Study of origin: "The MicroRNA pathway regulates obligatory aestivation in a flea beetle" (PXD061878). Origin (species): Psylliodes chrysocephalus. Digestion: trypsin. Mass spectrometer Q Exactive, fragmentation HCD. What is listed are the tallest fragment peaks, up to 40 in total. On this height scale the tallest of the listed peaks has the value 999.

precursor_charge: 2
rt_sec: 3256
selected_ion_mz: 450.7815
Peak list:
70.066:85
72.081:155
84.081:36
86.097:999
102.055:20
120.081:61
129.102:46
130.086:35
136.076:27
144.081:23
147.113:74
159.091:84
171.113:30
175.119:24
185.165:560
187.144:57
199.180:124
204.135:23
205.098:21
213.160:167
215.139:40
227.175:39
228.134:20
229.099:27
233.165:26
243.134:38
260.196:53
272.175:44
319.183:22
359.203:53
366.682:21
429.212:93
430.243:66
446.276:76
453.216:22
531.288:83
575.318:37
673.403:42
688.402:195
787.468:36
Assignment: LVLEWIK
Chance of being right: 99%
Monoisotopic mass: 899.5480 Da | Precursor mass error: +0.5 ppm | Bond coverage: 6 of 6 | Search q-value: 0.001 | Protein: BTB domain-containing protein (PSYICH_LOCUS2005, A0A9P0G376) | Protein positions: 214-220 | Precursor neutral mass: 899.548 Da | Order not shown by the fragments: none
Identified fragments:
72.08 → Imm-V
84.08 → Imm-K-NH3
86.10 → Imm-L/I
102.06 → Imm-E
129.10 → y1-H2O
130.09 → y1-NH3
147.11 → y1
159.09 → Imm-W
185.17 → a2
213.16 → b2
215.14 → internal LE-CO
243.13 → internal LE
260.20 → y2
429.21 → internal LEW
446.28 → y3
575.32 → y4
688.40 → y5
787.47 → y6